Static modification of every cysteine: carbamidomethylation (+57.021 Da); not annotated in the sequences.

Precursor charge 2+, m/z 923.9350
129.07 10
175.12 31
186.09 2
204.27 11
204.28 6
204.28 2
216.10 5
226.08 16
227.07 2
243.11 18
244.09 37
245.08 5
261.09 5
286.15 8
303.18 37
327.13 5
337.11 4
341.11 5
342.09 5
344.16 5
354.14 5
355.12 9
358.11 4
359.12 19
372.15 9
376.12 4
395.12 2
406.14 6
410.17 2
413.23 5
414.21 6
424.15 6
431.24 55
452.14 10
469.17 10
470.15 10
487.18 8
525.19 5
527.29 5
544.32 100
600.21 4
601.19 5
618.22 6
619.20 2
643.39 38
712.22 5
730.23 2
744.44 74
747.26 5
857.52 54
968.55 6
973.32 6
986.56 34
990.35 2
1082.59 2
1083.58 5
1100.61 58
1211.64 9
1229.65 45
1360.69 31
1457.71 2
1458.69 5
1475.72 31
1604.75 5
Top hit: GANEDMENELTVLQQR
Estimated confidence: 0.99
Modified residues: none
Formula: C74H123N23O30S
Calculated monoisotopic mass: 1845.8527 Da
Matched intensity: 92%
Matched peaks: b2 129.07, y1 175.12, int(AN) 186.09, int(NE-CO) 216.10, b3-NH3 226.08, int(ED-H2O) 227.07, b3 243.11, int(NE) 244.09, int(ED) 245.08, int(ME) 261.09, y2-NH3 286.15, y2 303.18, int(NED-H2O) 341.11, a4 344.16, b4-H2O 354.14, b4-NH3 355.12, int(EDM-H2O) 358.11, int(NED) 359.12, b4 372.15, int(EDM) 376.12, y3-H2O 413.23, y3-NH3 414.21, y3 431.24, b5-H2O 469.17, b5-NH3 470.15, b5 487.18, y4-NH3 527.29, y4 544.32, b6-H2O 600.21, b6-NH3 601.19, b6 618.22, y5 643.39, b7-NH3 730.23, y6 744.44, b7 747.26, y7 857.52, y8-H2O 968.55, b9-NH3 973.32, y8 986.56, b9 990.35, y9-H2O 1082.59, y9-NH3 1083.58, y9 1100.61, y10-H2O 1211.64, y10 1229.65, y11 1360.69, y12-H2O 1457.71, y12-NH3 1458.69, y12 1475.72, y13 1604.75

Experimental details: Enzyme: trypsin. The data come from Q Exactive.